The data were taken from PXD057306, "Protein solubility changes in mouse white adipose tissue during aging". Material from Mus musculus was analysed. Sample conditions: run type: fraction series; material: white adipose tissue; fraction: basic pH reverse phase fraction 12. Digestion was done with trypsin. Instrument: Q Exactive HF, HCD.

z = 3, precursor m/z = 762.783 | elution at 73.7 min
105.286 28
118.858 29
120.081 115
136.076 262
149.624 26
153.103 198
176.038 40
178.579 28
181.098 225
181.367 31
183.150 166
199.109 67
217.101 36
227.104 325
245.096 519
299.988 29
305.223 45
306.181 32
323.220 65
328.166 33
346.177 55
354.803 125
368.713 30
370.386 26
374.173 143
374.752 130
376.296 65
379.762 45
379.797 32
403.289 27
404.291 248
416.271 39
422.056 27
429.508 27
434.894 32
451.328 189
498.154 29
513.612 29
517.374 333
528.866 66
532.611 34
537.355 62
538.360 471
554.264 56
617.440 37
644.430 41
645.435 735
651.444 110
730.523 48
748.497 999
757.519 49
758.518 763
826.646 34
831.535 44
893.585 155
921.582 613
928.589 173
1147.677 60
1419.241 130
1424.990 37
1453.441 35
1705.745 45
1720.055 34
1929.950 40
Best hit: [TMTpro]-VIQLYPEFPM[Oxidation]PISK[TMTpro]
Est. probability: 99%
Other contenders: none close
Calculated mass: 2285.2991 Da | Explained intensity: 75% | Protein: Amine oxidase (Aoc1l3, Q6WIZ7) | Organism: Mus musculus
Peak annotations:
105.286 28 ?
118.858 29 ?
120.081 115 immonium F
136.076 262 immonium Y
149.624 26 ?
153.103 198 ?
176.038 40 ?
178.579 28 ?
181.098 225 ?
181.367 31 ?
183.150 166 ?
199.109 67 PE-CO internal
217.101 36 PM[Oxidation]-CO internal
227.104 325 PE internal
245.096 519 PM[Oxidation] internal
299.988 29 ?
305.223 45 ?
306.181 32 ?
323.220 65 ?
328.166 33 ?
346.177 55 ?
354.803 125 ?
368.713 30 ?
370.386 26 ?
374.173 143 PEF internal
374.752 130 y4++
376.296 65 a1+
379.762 45 ?
379.797 32 ?
403.289 27 ?
404.291 248 b1+
416.271 39 ?
422.056 27 ?
429.508 27 ?
434.894 32 ?
451.328 189 y1+
498.154 29 ?
513.612 29 ?
517.374 333 b2+
528.866 66 ?
532.611 34 ?
537.355 62 ?
538.360 471 y2+
554.264 56 ?
617.440 37 a3+
644.430 41 ?
645.435 735 b3+
651.444 110 y3+
730.523 48 a4+
748.497 999 y4+
757.519 49 ?
758.518 763 b4+
826.646 34 ?
831.535 44 y5-CH4SO+
893.585 155 a5+
921.582 613 b5+
928.589 173 y6-CH4SO+
1147.677 60 b7+
1419.241 130 ?
1424.990 37 ?
1453.441 35 ?
1705.745 45 ?
1720.055 34 ?
1929.950 40 ?